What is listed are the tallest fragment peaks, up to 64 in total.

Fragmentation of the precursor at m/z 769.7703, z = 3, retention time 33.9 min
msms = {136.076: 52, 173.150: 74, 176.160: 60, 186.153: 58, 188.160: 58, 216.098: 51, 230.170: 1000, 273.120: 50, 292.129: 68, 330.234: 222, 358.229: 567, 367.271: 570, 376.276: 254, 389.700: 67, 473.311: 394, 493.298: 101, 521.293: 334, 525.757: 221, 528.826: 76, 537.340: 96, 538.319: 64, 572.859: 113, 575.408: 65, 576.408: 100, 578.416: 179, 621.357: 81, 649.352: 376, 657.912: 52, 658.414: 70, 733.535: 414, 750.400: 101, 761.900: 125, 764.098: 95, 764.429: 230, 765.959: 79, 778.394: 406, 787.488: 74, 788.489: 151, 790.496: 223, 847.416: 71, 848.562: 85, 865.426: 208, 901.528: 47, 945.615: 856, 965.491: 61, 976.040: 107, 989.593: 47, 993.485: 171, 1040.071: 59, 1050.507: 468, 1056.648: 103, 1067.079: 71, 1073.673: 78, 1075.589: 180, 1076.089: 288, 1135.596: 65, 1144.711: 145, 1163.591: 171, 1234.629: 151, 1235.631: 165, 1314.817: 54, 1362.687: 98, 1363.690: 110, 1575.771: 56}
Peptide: [TMT6plex]-QYQESQGLAQPDK[TMT6plex]K[TMT6plex], probability 0.99
Modifications: a TMT 6/10/11-plex tag on the N-terminus, a TMT 6/10/11-plex tag on K13 and a TMT 6/10/11-plex tag on K14 | Elemental formula: C93[13C]12H170N23[15N]3O31 | Theoretical neutral mass: 2306.2839 Da | Precursor error: +2.2 ppm | Share of listed intensity explained: 78% | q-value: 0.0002 | Neutral mass: 2306.289 Da | Order not fixed by the main ion series: none
Fragment ions: 230.170 is whole tag; 945.615 is y4; 367.271 is y2²⁺; 358.229 is b1; 1050.507 is b7; 733.535 is y2; 778.394 is b4; 473.311 is y4²⁺; 649.352 is b3; 521.293 is b2; 376.276 is y1; 764.429 is parent-NH3³⁺ iso1; 330.234 is a1; 865.426 is b5; 993.485 is b6; 1163.591 is b8; 1235.631 is b9 iso1; 1234.629 is b9; 1144.711 is y6; 572.859 is y6²⁺; 1363.690 is b10 iso1; 1056.648 is y5-NH3; 493.298 is a2; 750.400 is a4; 1362.687 is b10; 537.340 is y5²⁺; 764.098 is parent-NH3³⁺; 848.562 is y3; 621.357 is a3; 1073.673 is y5; 528.826 is y5-NH3²⁺; 847.416 is b5-H2O; 658.414 is y8²⁺ iso1; 292.129 is int. YQ; 1135.596 is a8; 965.491 is a6; 1314.817 is y8; 657.912 is y8²⁺; 136.076 is imm(Y); 216.098 is int. SQ; 273.120 is int. SQG

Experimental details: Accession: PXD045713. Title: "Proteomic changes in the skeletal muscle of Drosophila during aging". The sample under study is from Drosophila melanogaster. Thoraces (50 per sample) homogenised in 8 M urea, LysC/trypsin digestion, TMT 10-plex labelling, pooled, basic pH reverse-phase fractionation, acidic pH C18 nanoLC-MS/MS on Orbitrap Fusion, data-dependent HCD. Sample details: run type: fraction series; strain: w1118; material: thorax (skeletal muscle), male; mixed conditions: age 1 week and 8 weeks; fraction: 14. Peptides were produced with trypsin as the protease. Instrument and fragmentation method: Orbitrap Fusion, HCD.